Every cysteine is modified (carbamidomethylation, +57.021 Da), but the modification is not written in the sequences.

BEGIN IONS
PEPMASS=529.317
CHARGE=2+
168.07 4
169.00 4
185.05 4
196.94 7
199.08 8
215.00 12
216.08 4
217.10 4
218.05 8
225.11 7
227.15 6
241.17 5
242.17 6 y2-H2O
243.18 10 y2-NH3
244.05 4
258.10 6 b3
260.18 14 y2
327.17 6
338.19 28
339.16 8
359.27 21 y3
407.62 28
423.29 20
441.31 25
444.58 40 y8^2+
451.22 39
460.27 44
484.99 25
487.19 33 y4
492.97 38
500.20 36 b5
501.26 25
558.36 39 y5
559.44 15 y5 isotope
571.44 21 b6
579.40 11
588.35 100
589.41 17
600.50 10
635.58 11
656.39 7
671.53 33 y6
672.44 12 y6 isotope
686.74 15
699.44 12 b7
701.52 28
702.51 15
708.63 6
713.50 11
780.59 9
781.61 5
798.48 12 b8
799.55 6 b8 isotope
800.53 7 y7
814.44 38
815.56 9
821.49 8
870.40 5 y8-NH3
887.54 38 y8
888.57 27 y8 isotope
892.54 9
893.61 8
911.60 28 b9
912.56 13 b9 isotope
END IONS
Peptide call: GISEIAQVLK (confident)
Share of listed intensity explained: 39% | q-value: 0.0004 | Precursor neutral mass: 1056.619 Da | Order not shown by the fragments: G1-I2

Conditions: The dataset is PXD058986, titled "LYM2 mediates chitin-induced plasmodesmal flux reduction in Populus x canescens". The sample was obtained from Populus tremula x Populus alba. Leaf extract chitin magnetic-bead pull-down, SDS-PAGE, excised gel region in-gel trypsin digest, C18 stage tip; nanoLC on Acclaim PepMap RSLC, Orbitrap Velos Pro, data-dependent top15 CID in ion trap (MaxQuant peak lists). Conditions of this sample: strain: INRA 717-1B4; material: leaf; extract: chitin bead affinity pull-down, SDS-PAGE gel slice in-gel tryptic digest. The proteins had been digested by trypsin. For these measurements the instrument was LTQ Orbitrap Velos. Fragment tolerance: 0.5 m/z.